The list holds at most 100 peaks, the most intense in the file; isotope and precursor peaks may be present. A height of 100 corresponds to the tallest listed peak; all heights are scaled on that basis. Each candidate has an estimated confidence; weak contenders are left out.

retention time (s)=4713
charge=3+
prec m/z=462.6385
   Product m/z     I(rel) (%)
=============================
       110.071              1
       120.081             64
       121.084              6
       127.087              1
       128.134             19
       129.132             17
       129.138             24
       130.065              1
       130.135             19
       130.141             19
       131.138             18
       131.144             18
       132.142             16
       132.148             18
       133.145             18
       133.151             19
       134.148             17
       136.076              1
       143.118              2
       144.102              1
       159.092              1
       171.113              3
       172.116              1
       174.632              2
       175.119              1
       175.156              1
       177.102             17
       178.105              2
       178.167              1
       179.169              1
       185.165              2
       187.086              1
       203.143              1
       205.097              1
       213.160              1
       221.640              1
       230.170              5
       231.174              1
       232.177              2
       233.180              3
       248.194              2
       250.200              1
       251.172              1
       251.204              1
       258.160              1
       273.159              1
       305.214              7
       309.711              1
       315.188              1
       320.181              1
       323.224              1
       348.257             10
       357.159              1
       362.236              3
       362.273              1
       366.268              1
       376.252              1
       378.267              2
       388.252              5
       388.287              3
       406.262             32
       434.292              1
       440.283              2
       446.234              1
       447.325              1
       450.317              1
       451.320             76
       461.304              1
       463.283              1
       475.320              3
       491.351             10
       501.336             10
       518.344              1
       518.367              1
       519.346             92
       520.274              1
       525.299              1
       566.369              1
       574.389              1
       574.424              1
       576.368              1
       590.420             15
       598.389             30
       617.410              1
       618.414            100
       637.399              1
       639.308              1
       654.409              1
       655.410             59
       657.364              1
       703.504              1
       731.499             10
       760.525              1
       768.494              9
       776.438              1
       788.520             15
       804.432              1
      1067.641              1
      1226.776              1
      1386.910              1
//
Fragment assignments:
451.320,y1 +K[+304.2071]
598.389,y2 +F
655.410,y3 +G
768.494,y4 +L
406.262,b1 +[+304.2071]-T
519.346,b2 +L
618.414,b3 +V
731.499,b4 +L
788.520,b5 +G
637.399,y3-H2O
501.336,b2-H2O
378.267,a1
491.351,a2
590.420,a3
703.504,a4
760.525,a5
143.118,internal LG-CO
171.113,internal LG
177.102,internal GF-CO
185.165,internal LV-CO
205.097,internal GF
213.160,internal LV
120.081,imm. F
305.214,cleaved tag
128.134,tag reporter
129.132,tag reporter
129.138,tag reporter
130.135,tag reporter
130.141,tag reporter
131.138,tag reporter
131.144,tag reporter
132.142,tag reporter
132.148,tag reporter
133.145,tag reporter
133.151,tag reporter
134.148,tag reporter
121.084,imm. F iso1
172.116,internal LG iso1
178.105,internal GF-CO iso1
Potential peptides:
1) [+304.2071]-TLVLGFK[+304.2071] (confident, 99%)
PTMs: a TMTpro tag on the N-terminus and a TMTpro tag on K7; Chemical formula: C54[13C]14H114N10[15N]4O15; Calculated mass: 1384.8939 Da; Precursor mass error: -0.2 ppm; Intensity explained: 92%; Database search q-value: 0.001; Peptide ends: one end was not made by the enzyme; Order not fixed by the main ion series: none

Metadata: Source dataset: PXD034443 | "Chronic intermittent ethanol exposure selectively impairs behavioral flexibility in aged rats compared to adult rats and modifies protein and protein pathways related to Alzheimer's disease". The sample analysed here came from Rattus norvegicus. Sample details: material: hippocampus; time: aged (70 weeks old at start); tmt mix: ethanol gavage and water gavage rats; fraction: 1. Cleavage enzyme: trypsin. Instrument used: Q Exactive HF.